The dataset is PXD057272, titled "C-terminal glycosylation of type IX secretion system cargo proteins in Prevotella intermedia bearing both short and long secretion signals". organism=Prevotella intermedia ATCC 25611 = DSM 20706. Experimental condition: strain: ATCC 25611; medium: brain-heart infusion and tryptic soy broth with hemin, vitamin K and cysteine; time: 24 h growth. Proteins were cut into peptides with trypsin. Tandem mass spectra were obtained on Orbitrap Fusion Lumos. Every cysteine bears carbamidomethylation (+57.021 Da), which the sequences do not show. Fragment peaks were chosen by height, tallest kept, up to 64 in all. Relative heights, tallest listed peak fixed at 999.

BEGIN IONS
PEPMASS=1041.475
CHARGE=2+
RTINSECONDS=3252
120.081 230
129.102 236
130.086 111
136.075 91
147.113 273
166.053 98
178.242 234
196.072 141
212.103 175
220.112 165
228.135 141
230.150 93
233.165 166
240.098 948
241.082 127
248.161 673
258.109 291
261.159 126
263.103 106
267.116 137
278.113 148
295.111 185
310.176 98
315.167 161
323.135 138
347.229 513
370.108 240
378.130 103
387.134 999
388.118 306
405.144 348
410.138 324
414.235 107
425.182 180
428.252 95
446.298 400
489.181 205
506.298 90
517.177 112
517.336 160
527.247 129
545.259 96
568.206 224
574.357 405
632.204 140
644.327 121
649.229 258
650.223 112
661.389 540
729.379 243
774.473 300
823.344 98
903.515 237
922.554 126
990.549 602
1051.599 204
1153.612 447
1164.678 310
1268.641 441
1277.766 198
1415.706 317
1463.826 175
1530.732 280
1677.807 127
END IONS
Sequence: (ac)-TNM(ox)FDFDYSELSGAVVTK - 25%
Precursor neutral mass: 2080.935 Da
Peaks accounted for: 147.113 y1, 248.161 y2, 347.229 y3, 446.298 y4, 517.336 y5, 574.357 y6, 661.389 y7, 774.473 y8, 903.515 y9, 990.549 y10, 1153.612 y11, 1268.641 y12, 1415.706 y13, 1530.732 y14, 1677.807 y15, 258.109 b2, 405.144 b3, 129.102 y1-H2O, 130.086 y1-NH3, 230.150 y2-H2O, 240.098 b2-H2O, 241.082 b2-NH3, 387.134 b3-H2O, 388.118 b3-NH3, 649.229 b5-H2O, 228.135 internal GAV, 263.103 internal FD, 267.116 internal M(ox)F-CO, 295.111 internal M(ox)F, 315.167 internal SGAV, 378.130 internal DFD, 410.138 internal M(ox)FD, 120.081 imm F, 136.075 imm Y